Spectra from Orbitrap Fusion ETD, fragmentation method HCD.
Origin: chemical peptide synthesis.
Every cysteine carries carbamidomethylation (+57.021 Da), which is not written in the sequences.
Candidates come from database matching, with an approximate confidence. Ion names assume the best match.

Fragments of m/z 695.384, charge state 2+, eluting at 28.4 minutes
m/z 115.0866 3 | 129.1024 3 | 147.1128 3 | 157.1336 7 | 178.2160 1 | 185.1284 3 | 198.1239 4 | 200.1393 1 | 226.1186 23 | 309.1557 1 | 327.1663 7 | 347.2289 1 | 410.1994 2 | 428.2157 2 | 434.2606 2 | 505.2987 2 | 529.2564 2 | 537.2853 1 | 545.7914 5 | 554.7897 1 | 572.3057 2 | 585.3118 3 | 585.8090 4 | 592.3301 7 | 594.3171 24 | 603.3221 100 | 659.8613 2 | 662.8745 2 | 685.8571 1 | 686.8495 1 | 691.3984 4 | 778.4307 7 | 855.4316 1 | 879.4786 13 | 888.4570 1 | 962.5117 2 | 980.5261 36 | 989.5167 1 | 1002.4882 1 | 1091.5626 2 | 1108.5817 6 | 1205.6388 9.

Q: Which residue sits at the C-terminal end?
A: Lysine [K].

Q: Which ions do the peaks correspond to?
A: 603.3221 [y12 2+] | 980.5261 [y10] | 226.1186 [internal PQ] | 879.4786 [y9] | 1205.6388 [y12] | 778.4307 [y8] | 592.3301 [y6] | 327.1663 [internal PQT] | 157.1336 [a2] | 1108.5817 [y11] | 545.7914 [y11-H2O 2+] | 198.1239 [internal PQ-CO] | 691.3984 [y7] | 185.1284 [b2] | 147.1128 [y1] | 129.1024 [y1-H2O] | 434.2606 [y4] | 1091.5626 [y11-NH3] | 505.2987 [y5] | 428.2157 [internal PQTT] | 962.5117 [y10-H2O] | 659.8613 [y13 2+] | 309.1557 [internal PQT-H2O] | 347.2289 [y3]

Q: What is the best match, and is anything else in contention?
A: ALPQTTSVSASSLK (confidence 0.99)

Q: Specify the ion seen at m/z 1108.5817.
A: m/z 1108.5817 corresponds to y11, i.e. the last 11 residues (QTTSVSASSLK), charge 1+.

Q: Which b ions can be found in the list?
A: b2.